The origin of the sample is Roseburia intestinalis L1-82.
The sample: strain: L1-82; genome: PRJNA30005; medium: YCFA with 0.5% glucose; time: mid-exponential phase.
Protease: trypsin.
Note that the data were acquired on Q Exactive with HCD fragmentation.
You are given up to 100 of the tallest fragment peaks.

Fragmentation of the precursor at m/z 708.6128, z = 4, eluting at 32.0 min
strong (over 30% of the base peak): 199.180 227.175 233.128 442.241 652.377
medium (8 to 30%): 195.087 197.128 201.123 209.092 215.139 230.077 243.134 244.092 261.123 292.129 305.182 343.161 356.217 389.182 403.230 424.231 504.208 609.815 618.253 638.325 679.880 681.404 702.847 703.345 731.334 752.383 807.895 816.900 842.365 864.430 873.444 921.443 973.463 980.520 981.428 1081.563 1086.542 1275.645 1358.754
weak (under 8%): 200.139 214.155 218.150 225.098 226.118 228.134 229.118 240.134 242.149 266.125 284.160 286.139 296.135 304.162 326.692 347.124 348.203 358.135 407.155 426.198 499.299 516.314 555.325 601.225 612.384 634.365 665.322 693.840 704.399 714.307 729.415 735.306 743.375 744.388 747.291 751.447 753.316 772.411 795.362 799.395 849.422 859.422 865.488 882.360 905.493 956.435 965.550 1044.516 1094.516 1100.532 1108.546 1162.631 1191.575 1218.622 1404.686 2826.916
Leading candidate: LIEPYQDNIIEVEGHTDNVPIHSAK 99%
Modified residues: none; Elemental formula: C125H195N33O42; Precursor mass error: +2.9 ppm; Bond coverage: 21 of 24; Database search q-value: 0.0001; Precursor neutral mass: 2830.422 Da; Residues the ladder does not order: P4-Y5, A24-K25
Fragment assignments:
195.087  int(GH)
197.128  int(VP)
199.180  a2+
200.139  y2-H2O+
201.123  y2-NH3+
215.139  int(IE-CO)
218.150  y2+
225.098  int(HS)
227.175  b2+
228.134  int(NI)
229.118  int(EV)
230.077  int(DN)
233.128  int(PY-CO)
243.134  int(IE)
244.092  int(QD)
261.123  int(PY)
286.139  int(VEG)
292.129  int(YQ)
296.135  int(GHT)
305.182  y3+
326.692  y6++
343.161  int(DNI)
348.203  int(PIH)
356.217  b3+
358.135  int(QDN)
389.182  int(PYQ)
407.155  int(YQD)
424.231  y4-H2O+
426.198  int(DNVP)
442.241  y4+
504.208  int(PYQD)
555.325  y5+
609.815  y11++
618.253  int(PYQDN)
634.365  y6-H2O+
638.325  y12++
652.377  y6+
693.840  y13-H2O++
702.847  y13++
703.345  y13++ 13C
731.334  int(PYQDNI)
743.375  y14-H2O++
744.388  b6+
751.447  y7+
752.383  y14++
807.895  y15-H2O++
816.900  y15++
859.422  b7+
865.488  y8+
873.444  y16++
956.435  b8-NH3+
973.463  b8+
980.520  y9+
1044.516  y19++
1081.563  y10+
1086.542  b9+
1108.546  y20++
1218.622  y11+
1275.645  y12+
1404.686  y13+